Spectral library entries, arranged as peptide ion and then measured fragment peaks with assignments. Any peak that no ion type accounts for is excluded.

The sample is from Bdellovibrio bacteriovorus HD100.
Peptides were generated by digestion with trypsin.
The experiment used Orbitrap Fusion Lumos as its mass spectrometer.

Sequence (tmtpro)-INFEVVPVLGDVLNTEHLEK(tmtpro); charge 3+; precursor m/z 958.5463
(418.298, 28.0) b1 | (451.321, 15.3) y1
(482.261, 18.7) int(PVLGD) | (532.345, 19.0) b2
(580.363, 49.7) y2 | (587.824, 17.7) y7^2
(693.450, 36.5) y3 | (808.451, 51.1) b4
(830.509, 16.2) y4 | (879.527, 17.0) a5
(907.516, 77.2) b5 | (1006.589, 100.0) b6
(1174.631, 25.1) y7 | (1287.737, 17.2) y8
(1868.045, 21.4) y14
Conf.: very high

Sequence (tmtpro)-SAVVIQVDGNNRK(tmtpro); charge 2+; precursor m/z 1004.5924
(392.245, 24.9) b1 | (463.281, 24.5) b2
(562.353, 56.1) b3 | (661.421, 54.3) b4
(875.498, 22.4) y5-NH3 | (892.526, 100.0) y5
(995.583, 37.8) p-H2O^2 | (996.084, 65.7) p-NH3^2
(1116.661, 41.5) b8 | (1234.684, 35.3) y8
(1347.765, 64.7) y9 | (1446.831, 56.8) y10
Conf.: very high

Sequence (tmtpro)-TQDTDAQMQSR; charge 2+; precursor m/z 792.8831
(245.125, 3.3) y2-NH3 | (260.106, 2.6) int(QM)
(262.151, 3.5) y2 | (305.215, 5.8) tag ion
(373.183, 3.1) y3-NH3 | (378.268, 3.0) a1
(390.209, 4.0) y3 | (406.262, 13.0) b1
(416.177, 1.4) int(TDAQ) | (504.223, 3.7) y4-NH3
(521.251, 5.1) y4 | (534.321, 6.1) b2
(649.354, 17.7) b3 | (720.346, 100.0) y6
(750.397, 3.3) b4 | (783.880, 12.6) p-H2O^2
(817.362, 2.0) y7-H2O | (818.344, 2.0) y7-NH3
(835.374, 7.0) y7 | (865.423, 29.5) b5
(918.409, 1.6) y8-H2O | (936.420, 52.9) y8
(1033.440, 2.6) y9-H2O | (1034.425, 2.7) y9-NH3
(1036.526, 1.9) a7 | (1051.448, 10.4) y9
(1064.519, 16.1) b7 | (1161.499, 2.5) y10-H2O
(1162.485, 3.5) y10-NH3 | (1179.507, 12.7) y10
(1195.556, 4.5) b8 | (1323.617, 2.2) b9
(1393.613, 2.7) b10-NH3
Conf.: very high